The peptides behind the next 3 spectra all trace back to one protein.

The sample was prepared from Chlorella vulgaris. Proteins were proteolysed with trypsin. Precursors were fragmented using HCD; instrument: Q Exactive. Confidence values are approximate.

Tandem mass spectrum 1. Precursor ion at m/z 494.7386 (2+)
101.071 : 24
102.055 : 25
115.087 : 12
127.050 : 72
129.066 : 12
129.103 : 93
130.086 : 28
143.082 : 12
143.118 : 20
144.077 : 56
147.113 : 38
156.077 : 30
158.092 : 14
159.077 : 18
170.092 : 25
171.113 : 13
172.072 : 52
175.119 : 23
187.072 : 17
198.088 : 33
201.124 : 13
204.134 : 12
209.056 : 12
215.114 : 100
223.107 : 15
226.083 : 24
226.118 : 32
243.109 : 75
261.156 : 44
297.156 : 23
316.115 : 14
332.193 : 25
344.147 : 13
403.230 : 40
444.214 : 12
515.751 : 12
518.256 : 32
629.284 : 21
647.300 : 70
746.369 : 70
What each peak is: 147.113 is y1, 261.156 is y2, 332.193 is y3, 403.230 is y4, 518.256 is y5, 647.300 is y6, 746.369 is y7, 172.072 is b1, 243.109 is b2, 129.103 is y1-H2O, 130.086 is y1-NH3, 629.284 is y6-H2O, 226.083 is b2-NH3, 144.077 is a1, 215.114 is a2, 115.087 is internal-AA-CO, 143.082 is internal-AA, 143.118 is internal-AV-CO, 159.077 is internal-DA-CO, 171.113 is internal-AV, 187.072 is internal-DA, 316.115 is internal-EDA, 344.147 is internal-VED, 102.055 is immonium E
Ranked matches:
1. [+57.0215]-NAVEDAANK	0.85
2. something else	0.15

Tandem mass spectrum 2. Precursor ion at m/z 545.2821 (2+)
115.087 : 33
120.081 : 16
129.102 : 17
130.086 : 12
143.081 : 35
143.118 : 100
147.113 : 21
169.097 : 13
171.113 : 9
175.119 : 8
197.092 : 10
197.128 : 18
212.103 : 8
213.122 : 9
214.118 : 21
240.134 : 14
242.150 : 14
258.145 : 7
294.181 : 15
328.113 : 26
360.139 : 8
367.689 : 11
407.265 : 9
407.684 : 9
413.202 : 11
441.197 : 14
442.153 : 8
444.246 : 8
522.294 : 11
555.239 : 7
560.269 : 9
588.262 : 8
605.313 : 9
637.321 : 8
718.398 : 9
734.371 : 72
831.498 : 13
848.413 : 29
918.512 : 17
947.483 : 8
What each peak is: 147.113 is y1, 294.181 is y2, 407.265 is y3, 522.294 is y4, 637.321 is y5, 734.371 is y6, 367.689 is y6^2+, 848.413 is y7, 947.483 is y8, 143.081 is b2, 242.150 is b3, 129.102 is y1-H2O, 130.086 is y1-NH3, 115.087 is a2, 143.118 is internal-AV-CO, 171.113 is internal-AV, 212.103 is internal-NP, 214.118 is internal-VN, 328.113 is internal-PDN[+0.9840], 441.197 is internal-PDN[+0.9840]L, 588.262 is internal-PDN[+0.9840]LF, 120.081 is immonium F
Ranked matches:
1. AAVNPDN[+0.9840]LFK	0.99

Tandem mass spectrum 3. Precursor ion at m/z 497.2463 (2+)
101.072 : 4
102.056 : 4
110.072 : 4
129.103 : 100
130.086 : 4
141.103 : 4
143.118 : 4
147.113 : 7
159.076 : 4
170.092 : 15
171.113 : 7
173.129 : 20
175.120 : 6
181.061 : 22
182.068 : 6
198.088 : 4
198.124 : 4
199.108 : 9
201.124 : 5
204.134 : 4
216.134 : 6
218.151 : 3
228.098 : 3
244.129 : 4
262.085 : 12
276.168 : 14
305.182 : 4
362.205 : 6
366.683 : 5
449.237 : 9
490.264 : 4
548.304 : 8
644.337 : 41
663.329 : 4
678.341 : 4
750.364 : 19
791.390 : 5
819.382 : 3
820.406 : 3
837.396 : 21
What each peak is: 147.113 is y1, 218.151 is y2, 305.182 is y3, 362.205 is y4, 449.237 is y5, 548.304 is y6, 663.329 is y7, 750.364 is y8, 837.396 is y9, 244.129 is b2, 130.086 is y1-NH3, 201.124 is y2-NH3, 366.683 is y8-H2O^2+, 819.382 is y9-H2O, 129.103 is a1, 216.134 is a2, 159.076 is internal-SA
Ranked matches:
1. [+57.0215]-VSSDVSGSAK	0.85
2. something else	0.15

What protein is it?
Antifreeze protein (D9Q98_007846, A0A9D4THN4).

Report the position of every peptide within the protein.
VSSDVSGSAK (180-189), NAVEDAANK (193-201), AAVNPDNLFK (266-275).

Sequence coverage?
29/276 residues (11%).